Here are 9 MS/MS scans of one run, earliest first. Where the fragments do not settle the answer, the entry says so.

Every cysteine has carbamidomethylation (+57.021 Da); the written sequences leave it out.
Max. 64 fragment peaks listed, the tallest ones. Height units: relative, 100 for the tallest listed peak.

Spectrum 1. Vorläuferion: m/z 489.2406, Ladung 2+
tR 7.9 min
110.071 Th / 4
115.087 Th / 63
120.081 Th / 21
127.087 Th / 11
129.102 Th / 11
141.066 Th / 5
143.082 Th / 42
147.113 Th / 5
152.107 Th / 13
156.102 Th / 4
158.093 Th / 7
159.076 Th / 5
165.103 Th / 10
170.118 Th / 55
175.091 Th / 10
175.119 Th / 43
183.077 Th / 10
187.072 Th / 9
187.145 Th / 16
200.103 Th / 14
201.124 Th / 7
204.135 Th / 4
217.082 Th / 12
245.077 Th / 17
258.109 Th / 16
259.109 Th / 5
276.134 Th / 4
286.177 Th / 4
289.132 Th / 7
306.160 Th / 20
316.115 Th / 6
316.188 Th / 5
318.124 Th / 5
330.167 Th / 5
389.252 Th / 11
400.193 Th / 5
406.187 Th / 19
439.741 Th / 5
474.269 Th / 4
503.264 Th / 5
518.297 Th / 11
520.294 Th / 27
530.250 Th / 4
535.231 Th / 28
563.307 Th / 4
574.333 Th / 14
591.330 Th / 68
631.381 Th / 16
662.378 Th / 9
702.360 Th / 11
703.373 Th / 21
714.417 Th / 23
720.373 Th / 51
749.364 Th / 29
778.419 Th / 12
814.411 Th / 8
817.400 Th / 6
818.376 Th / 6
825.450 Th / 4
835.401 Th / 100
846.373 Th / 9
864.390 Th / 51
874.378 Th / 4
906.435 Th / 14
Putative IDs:
  AADEAK(hib)MR - 90%
Fragment ions: [(115.087, "a2"), (143.082, "b2"), (158.093, "y1-NH3"), (159.076, "internal AD-CO"), (175.119, "y1"), (187.072, "internal AD"), (217.082, "internal DE-CO"), (245.077, "internal DE"), (258.109, "b3"), (286.177, "internal AK(hib)"), (289.132, "y2-NH3"), (306.160, "y2"), (316.115, "internal ADE"), (503.264, "y3-NH3"), (520.294, "y3"), (530.250, "internal DEAK(hib)"), (591.330, "y4"), (702.360, "y5-H2O"), (720.373, "y5"), (818.376, "y6-NH3"), (835.401, "y6"), (906.435, "y7")]

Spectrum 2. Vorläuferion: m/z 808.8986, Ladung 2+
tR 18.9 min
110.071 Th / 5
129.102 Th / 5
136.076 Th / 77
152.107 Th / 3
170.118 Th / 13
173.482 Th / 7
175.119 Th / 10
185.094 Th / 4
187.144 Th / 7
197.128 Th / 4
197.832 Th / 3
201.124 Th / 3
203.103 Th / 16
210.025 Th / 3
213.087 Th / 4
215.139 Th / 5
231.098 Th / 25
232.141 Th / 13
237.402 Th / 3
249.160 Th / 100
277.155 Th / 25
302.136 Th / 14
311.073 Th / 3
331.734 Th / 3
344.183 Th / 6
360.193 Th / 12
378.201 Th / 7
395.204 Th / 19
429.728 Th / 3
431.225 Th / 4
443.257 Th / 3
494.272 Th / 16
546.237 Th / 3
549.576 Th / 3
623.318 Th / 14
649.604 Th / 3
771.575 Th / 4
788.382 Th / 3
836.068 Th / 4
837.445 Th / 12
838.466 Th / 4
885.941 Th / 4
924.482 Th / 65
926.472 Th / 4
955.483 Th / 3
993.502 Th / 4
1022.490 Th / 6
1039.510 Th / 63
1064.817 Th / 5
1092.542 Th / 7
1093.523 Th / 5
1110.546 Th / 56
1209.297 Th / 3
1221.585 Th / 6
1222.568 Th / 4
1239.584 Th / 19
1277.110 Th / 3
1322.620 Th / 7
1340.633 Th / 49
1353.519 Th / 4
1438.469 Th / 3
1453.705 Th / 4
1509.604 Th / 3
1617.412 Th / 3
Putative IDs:
  YITEADSK(hib)EVYGR - 90%
Fragment ions: [(136.076, "immonium Y"), (175.119, "y1"), (187.144, "internal IT-CO"), (197.128, "internal IT-H2O"), (203.103, "internal TE-CO"), (213.087, "internal TE-H2O"), (215.139, "internal IT"), (231.098, "internal TE"), (232.141, "y2"), (249.160, "a2"), (277.155, "b2"), (302.136, "internal TEA"), (344.183, "internal K(hib)E"), (360.193, "b3-H2O"), (378.201, "b3"), (395.204, "y3"), (494.272, "y4"), (546.237, "internal DSK(hib)E"), (623.318, "y5"), (837.445, "y6"), (924.482, "y7"), (1022.490, "y8-NH3"), (1039.510, "y8"), (1092.542, "y9-H2O"), (1093.523, "y9-NH3"), (1110.546, "y9"), (1221.585, "y10-H2O"), (1222.568, "b10"), (1239.584, "y10"), (1322.620, "y11-H2O"), (1340.633, "y11"), (1453.705, "y12")]

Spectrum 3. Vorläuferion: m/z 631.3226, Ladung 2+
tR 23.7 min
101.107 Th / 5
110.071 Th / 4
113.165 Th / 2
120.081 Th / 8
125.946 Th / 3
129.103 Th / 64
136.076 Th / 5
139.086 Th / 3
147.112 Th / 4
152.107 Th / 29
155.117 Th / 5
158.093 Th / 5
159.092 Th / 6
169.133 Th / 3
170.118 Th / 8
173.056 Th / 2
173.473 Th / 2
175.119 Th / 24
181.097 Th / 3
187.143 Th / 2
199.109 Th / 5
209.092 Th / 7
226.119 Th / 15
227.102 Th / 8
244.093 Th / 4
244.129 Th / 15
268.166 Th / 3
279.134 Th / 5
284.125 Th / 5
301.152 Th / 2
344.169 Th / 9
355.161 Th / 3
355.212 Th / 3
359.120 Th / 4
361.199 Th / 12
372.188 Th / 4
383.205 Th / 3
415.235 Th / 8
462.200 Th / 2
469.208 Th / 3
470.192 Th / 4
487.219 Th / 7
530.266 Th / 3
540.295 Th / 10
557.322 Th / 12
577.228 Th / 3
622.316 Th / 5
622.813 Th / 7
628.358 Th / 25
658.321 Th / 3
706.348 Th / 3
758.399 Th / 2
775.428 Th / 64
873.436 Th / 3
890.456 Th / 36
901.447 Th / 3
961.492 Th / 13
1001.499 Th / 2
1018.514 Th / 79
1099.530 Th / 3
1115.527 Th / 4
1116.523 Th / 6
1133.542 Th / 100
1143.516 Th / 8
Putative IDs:
  KDQGK(hib)DSELR - 35%
Fragment ions: [(101.107, "a1"), (158.093, "y1-NH3"), (175.119, "y1"), (226.119, "b2-H2O"), (227.102, "b2-NH3"), (244.093, "internal DQ"), (244.129, "b2"), (301.152, "y5-H2O(2+)"), (355.161, "b3-NH3"), (372.188, "b3"), (622.316, "p-H2O(2+)"), (622.813, "p-NH3(2+)"), (873.436, "y7-NH3"), (890.456, "y7"), (1018.514, "y8"), (1115.527, "y9-H2O"), (1116.523, "y9-NH3"), (1133.542, "y9")]

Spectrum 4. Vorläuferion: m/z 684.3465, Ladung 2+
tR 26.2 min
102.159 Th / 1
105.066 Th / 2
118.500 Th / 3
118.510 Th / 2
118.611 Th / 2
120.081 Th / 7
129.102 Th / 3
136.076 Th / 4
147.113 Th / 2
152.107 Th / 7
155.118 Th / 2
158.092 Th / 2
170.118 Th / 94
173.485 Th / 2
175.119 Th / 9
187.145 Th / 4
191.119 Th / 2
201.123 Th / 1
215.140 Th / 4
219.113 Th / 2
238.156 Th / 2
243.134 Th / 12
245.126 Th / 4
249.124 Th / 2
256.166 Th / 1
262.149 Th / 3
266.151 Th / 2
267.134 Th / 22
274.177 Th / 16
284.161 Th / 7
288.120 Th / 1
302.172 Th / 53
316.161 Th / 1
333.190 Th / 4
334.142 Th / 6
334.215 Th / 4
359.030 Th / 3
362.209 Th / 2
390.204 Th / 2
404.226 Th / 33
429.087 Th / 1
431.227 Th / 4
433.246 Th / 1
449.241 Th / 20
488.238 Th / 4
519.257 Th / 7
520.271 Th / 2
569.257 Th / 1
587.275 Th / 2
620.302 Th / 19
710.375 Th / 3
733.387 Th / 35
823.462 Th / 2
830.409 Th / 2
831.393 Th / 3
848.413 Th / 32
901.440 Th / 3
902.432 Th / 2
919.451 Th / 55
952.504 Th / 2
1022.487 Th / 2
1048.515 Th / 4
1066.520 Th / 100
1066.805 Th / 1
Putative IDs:
  SK(hib)FADLTDAASR - 90%
Fragment ions: [(120.081, "immonium F"), (158.092, "y1-NH3"), (175.119, "y1"), (187.145, "internal LT-CO"), (191.119, "internal FA-CO"), (215.140, "internal LT"), (219.113, "internal FA"), (245.126, "y2-NH3"), (262.149, "y2"), (274.177, "a2"), (284.161, "b2-H2O"), (288.120, "internal TDA"), (302.172, "b2"), (316.161, "y3-NH3"), (333.190, "y3"), (334.142, "internal FAD"), (334.215, "internal K(hib)F-CO"), (362.209, "internal K(hib)F"), (404.226, "y4"), (431.227, "b3-H2O"), (433.246, "internal K(hib)FA"), (449.241, "b3"), (519.257, "y5"), (620.302, "y6"), (733.387, "y7"), (830.409, "y8-H2O"), (831.393, "y8-NH3"), (848.413, "y8"), (901.440, "y9-H2O"), (902.432, "y9-NH3"), (919.451, "y9"), (1048.515, "y10-H2O"), (1066.520, "y10")]

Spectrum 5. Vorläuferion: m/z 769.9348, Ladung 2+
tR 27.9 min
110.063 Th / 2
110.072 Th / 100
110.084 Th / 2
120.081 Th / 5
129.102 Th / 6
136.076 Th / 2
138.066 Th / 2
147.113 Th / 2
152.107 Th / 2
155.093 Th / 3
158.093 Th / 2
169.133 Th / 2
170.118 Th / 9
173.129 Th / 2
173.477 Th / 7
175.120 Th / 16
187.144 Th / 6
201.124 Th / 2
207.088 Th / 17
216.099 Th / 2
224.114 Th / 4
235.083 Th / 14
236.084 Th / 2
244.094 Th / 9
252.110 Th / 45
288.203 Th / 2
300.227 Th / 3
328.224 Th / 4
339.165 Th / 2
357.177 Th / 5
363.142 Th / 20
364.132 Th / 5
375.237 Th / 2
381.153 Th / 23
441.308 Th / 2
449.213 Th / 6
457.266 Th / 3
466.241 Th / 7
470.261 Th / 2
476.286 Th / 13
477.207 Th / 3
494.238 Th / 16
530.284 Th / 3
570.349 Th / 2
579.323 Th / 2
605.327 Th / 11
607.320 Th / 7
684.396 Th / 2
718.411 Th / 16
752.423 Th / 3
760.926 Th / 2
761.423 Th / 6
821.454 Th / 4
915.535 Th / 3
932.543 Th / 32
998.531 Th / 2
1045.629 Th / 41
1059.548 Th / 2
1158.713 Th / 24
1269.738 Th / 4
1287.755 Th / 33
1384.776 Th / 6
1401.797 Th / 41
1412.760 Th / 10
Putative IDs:
  HNEIIK(hib)LETSIR - 90%
Fragment ions: [(110.072, "immonium H"), (158.093, "y1-NH3"), (173.129, "internal SI-CO"), (175.120, "y1"), (201.124, "internal SI"), (216.099, "internal NE-CO"), (224.114, "a2"), (235.083, "b2-NH3"), (244.094, "internal NE"), (252.110, "b2"), (288.203, "y2"), (300.227, "internal IK(hib)-CO"), (328.224, "internal IK(hib)"), (339.165, "internal NEI-H2O"), (357.177, "internal NEI"), (363.142, "b3-H2O"), (375.237, "y3"), (381.153, "b3"), (441.308, "internal IIK(hib)"), (457.266, "internal K(hib)LE"), (466.241, "a4"), (470.261, "internal NEII"), (476.286, "y4"), (477.207, "b4-NH3"), (494.238, "b4"), (570.349, "internal EIIK(hib)"), (579.323, "a5"), (605.327, "y5"), (607.320, "b5"), (718.411, "y6"), (760.926, "p-H2O(2+)"), (761.423, "p-NH3(2+)"), (821.454, "b6"), (932.543, "y7"), (1045.629, "y8"), (1158.713, "y9"), (1269.738, "y10-H2O"), (1287.755, "y10"), (1384.776, "y11-NH3"), (1401.797, "y11")]

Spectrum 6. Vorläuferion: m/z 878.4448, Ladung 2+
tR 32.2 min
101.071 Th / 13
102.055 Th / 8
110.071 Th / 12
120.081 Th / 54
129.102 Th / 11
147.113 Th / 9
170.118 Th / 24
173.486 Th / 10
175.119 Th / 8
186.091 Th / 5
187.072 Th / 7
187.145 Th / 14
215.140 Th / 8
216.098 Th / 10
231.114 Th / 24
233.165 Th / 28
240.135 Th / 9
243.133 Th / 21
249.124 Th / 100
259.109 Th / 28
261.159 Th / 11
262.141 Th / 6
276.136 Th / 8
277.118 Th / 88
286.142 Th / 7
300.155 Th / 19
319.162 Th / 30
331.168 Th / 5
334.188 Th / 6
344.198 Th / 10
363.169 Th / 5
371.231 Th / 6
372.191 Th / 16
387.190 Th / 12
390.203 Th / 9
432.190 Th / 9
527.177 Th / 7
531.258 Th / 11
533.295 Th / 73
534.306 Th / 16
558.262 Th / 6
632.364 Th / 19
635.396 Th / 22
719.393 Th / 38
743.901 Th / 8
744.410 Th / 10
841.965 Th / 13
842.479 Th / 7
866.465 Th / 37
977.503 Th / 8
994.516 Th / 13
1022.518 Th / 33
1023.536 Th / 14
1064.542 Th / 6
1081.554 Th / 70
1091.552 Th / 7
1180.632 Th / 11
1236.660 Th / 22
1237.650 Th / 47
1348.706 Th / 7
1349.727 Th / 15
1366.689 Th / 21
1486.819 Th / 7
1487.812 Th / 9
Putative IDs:
  EFIEGVSQFSVK(hib)GDK - 90%
Fragment ions: [(101.071, "immonium Q"), (102.055, "a1"), (120.081, "immonium F"), (129.102, "y1-H2O"), (147.113, "y1"), (187.072, "internal EG"), (215.140, "internal IE-CO"), (216.098, "internal SQ"), (233.165, "internal FI-CO"), (243.133, "internal IE"), (249.124, "a2"), (259.109, "b2-H2O"), (261.159, "internal FI"), (262.141, "y2"), (276.136, "internal QF"), (277.118, "b2"), (286.142, "internal EGV"), (300.155, "internal IEG"), (319.162, "y3"), (363.169, "internal SQF"), (371.231, "internal VK(hib)G"), (372.191, "b3-H2O"), (387.190, "internal K(hib)GD"), (390.203, "b3"), (533.295, "y4"), (558.262, "b5-H2O"), (632.364, "y5"), (719.393, "y6"), (866.465, "y7"), (977.503, "y8-NH3"), (994.516, "y8"), (1081.554, "y9"), (1180.632, "y10"), (1237.650, "y11"), (1366.689, "y12")]

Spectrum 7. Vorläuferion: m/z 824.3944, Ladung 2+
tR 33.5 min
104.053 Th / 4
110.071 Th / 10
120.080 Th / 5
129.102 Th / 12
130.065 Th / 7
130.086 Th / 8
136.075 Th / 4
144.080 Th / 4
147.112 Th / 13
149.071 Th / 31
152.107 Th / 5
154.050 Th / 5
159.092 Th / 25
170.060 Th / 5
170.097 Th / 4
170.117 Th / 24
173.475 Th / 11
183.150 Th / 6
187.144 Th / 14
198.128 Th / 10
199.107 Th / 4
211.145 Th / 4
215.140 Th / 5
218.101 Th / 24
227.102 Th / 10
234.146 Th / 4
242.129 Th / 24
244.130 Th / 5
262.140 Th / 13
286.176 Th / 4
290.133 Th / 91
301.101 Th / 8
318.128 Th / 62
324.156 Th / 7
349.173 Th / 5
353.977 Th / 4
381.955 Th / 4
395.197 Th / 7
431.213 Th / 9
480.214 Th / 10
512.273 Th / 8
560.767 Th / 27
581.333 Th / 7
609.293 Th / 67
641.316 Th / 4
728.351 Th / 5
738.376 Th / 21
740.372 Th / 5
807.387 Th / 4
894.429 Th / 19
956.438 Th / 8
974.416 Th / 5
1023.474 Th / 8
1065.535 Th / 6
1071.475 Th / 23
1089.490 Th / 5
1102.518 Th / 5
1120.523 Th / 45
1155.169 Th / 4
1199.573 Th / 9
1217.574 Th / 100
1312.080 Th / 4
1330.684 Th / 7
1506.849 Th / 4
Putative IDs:
  WMIPPEAK(hib)ESMDK - 90%
Fragment ions: [(104.053, "immonium M"), (129.102, "y1-H2O"), (130.086, "y1-NH3"), (147.112, "y1"), (159.092, "immonium W"), (183.150, "internal IP-CO"), (199.107, "internal PE-CO"), (211.145, "internal IP"), (227.102, "internal PE"), (244.130, "y2-H2O"), (262.140, "y2"), (286.176, "internal AK(hib)"), (290.133, "a2"), (318.128, "b2"), (324.156, "internal PPE"), (395.197, "internal PPEA"), (431.213, "b3"), (480.214, "y4"), (512.273, "internal PEAK(hib)"), (560.767, "y9(2+)"), (609.293, "y10(2+)"), (641.316, "internal PEAK(hib)E"), (728.351, "internal PEAK(hib)ES"), (807.387, "b7-H2O"), (894.429, "y7"), (1023.474, "y8"), (1102.518, "y9-H2O"), (1120.523, "y9"), (1199.573, "y10-H2O"), (1217.574, "y10")]

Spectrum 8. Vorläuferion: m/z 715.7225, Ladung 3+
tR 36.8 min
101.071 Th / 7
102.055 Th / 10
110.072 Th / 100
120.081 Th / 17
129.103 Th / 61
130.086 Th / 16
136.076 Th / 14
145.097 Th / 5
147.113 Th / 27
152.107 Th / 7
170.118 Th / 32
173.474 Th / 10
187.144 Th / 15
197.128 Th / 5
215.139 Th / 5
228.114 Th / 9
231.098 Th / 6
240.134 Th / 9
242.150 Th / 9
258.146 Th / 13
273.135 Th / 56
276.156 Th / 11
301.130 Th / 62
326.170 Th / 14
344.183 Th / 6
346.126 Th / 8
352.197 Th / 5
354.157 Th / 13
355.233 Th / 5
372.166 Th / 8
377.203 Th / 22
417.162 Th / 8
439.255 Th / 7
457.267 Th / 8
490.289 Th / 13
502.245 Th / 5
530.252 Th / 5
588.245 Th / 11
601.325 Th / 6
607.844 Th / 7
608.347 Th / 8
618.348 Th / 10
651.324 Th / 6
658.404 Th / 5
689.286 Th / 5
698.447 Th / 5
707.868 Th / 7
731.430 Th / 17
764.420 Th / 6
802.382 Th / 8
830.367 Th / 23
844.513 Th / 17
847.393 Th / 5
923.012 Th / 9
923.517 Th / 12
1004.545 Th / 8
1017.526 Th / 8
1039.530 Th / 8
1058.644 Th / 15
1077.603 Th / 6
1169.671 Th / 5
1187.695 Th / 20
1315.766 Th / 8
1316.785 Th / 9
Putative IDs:
  HYASEEIKEK(hib)LLQLTEK - 90%
Fragment ions: [(101.071, "immonium Q"), (102.055, "immonium E"), (110.072, "immonium H"), (129.103, "y1-H2O"), (130.086, "y1-NH3"), (136.076, "immonium Y"), (147.113, "y1"), (187.144, "internal LT-CO"), (197.128, "internal LT-H2O"), (215.139, "internal LT"), (231.098, "internal TE"), (242.150, "internal LQ"), (258.146, "y2-H2O"), (273.135, "a2"), (276.156, "y2"), (301.130, "b2"), (326.170, "internal EK(hib)-H2O"), (344.183, "internal EK(hib)"), (346.126, "internal SEE"), (354.157, "b3-H2O"), (355.233, "internal LLQ"), (372.166, "b3"), (377.203, "y3"), (417.162, "internal ASEE"), (439.255, "internal EK(hib)L-H2O"), (457.267, "internal EK(hib)L"), (490.289, "y4"), (588.245, "b5"), (601.325, "y5-NH3"), (618.348, "y5"), (651.324, "b10(2+)"), (658.404, "y10(2+)"), (707.868, "b11(2+)"), (731.430, "y6"), (830.367, "b7"), (844.513, "y7"), (923.012, "y15(2+)"), (923.517, "y15(2+) 13C"), (1004.545, "y16(2+)"), (1058.644, "y8"), (1169.671, "y9-H2O"), (1187.695, "y9"), (1315.766, "y10")]

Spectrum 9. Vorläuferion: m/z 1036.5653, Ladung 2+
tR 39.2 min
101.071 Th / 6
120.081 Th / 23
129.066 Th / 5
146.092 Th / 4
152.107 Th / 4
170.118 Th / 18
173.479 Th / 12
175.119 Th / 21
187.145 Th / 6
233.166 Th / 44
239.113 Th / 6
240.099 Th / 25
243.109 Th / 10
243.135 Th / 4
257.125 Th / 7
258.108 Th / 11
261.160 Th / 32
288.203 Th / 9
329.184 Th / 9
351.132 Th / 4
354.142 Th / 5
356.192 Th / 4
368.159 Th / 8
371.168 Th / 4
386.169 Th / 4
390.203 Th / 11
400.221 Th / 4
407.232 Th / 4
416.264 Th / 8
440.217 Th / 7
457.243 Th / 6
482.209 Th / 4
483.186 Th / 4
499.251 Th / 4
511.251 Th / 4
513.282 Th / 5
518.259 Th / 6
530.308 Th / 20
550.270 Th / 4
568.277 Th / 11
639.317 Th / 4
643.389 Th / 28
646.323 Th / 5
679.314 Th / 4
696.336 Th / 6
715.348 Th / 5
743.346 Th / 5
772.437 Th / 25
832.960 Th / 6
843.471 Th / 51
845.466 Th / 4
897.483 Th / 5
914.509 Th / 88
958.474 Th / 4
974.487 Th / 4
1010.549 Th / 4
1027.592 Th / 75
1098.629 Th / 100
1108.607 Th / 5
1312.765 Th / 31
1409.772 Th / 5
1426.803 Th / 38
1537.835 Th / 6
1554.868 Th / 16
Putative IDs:
  FLEQQNK(hib)ALAAELNQLR - 90%
Fragment ions: [(101.071, "immonium Q"), (120.081, "immonium F"), (175.119, "y1"), (233.166, "a2"), (240.099, "internal EQ-H2O"), (243.109, "internal QN"), (243.135, "internal LE"), (257.125, "internal QQ"), (258.108, "internal EQ"), (261.160, "b2"), (288.203, "y2"), (329.184, "internal NK(hib)"), (356.192, "internal LNQ"), (368.159, "internal EQQ-H2O"), (371.168, "internal QQN"), (386.169, "internal EQQ"), (390.203, "b3"), (400.221, "internal NK(hib)A"), (416.264, "y3"), (457.243, "internal QNK(hib)"), (499.251, "internal LEQQ"), (513.282, "y4-NH3"), (518.259, "b4"), (530.308, "y4"), (643.389, "y5"), (646.323, "b5"), (743.346, "b6-NH3"), (772.437, "y6"), (832.960, "y14-H2O(2+)"), (843.471, "y7"), (897.483, "y8-NH3"), (914.509, "y8"), (974.487, "b7"), (1027.592, "y9"), (1098.629, "y10"), (1312.765, "y11"), (1409.772, "y12-NH3"), (1426.803, "y12"), (1537.835, "y13-NH3"), (1554.868, "y13")]

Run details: The sample material stems from Mus musculus. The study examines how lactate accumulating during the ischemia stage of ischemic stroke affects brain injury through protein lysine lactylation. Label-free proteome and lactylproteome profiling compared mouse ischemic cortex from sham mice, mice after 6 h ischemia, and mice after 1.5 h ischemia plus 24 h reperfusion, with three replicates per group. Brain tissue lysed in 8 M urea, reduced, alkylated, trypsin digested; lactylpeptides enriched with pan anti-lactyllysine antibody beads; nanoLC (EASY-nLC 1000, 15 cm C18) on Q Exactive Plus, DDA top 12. Protein cleavage by trypsin. For these measurements the instrument was Q Exactive Plus and fragmentation was done by HCD.